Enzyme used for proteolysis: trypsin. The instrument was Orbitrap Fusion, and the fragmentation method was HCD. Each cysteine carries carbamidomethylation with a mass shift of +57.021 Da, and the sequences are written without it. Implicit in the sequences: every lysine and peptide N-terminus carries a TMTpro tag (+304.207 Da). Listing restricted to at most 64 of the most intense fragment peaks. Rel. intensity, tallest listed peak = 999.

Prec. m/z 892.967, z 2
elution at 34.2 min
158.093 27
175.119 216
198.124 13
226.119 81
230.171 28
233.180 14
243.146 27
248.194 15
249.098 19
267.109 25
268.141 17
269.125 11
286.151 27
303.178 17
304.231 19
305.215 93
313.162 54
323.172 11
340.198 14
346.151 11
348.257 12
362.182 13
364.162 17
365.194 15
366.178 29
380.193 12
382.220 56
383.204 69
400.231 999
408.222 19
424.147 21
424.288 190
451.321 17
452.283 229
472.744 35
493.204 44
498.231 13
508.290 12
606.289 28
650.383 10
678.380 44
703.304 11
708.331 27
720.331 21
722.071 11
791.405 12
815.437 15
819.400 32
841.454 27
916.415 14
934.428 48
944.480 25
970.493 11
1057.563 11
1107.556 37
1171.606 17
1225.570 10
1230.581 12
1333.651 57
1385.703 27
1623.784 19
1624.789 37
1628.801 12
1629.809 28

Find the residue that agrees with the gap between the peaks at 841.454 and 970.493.
Observed 129.039, residue mass 129.043, matched to glutamate (E).

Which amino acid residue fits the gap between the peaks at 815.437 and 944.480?
Measured gap 129.043 versus residue mass 129.043: a match to glutamate (E).

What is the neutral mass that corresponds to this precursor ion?
The expression (m/z − 1.00728) × 2 evaluates to 1783.919 Da.

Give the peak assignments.
m/z 175.12: y1 +R
m/z 303.18: y2 +Q
m/z 400.23: y3 +P
m/z 841.45: y7
m/z 970.49: y8 +E
m/z 1107.56: y9 +H
m/z 1333.65: y11 +PE
m/z 452.28: b1 +F
m/z 678.38: b3 +PE
m/z 815.44: b4 +H
m/z 944.48: b5 +E
m/z 1057.56: b6 +L
m/z 1171.61: b7 +N
m/z 1385.70: b9 +VD
m/z 158.09: y1-NH3
m/z 286.15: y2-NH3
m/z 382.22: y3-H2O
m/z 383.20: y3-NH3
m/z 498.23: y4-NH3
m/z 424.29: a1
m/z 650.38: a3
m/z 198.12: PQ-CO internal
m/z 226.12: PQ internal
m/z 249.10: EH-H2O internal
m/z 267.11: EH internal
m/z 346.15: PEH-H2O internal
m/z 362.18: HEL-H2O internal
m/z 364.16: PEH internal
m/z 380.19: HEL internal
m/z 493.20: PEHE internal
m/z 606.29: PEHEL internal
m/z 720.33: PEHELN internal
m/z 305.22: cleaved tag

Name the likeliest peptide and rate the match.
FPEHELNVDPQR (confidence 99%)

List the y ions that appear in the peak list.
y1, y2, y3, y7, y8, y9 and y11.

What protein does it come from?
Hypoxia up-regulated protein 1 (Hyou1, Q63617), residues 120 to 131.

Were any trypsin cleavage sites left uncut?
None were missed.

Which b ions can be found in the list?
b1, b3, b4, b5, b6, b7 and b9.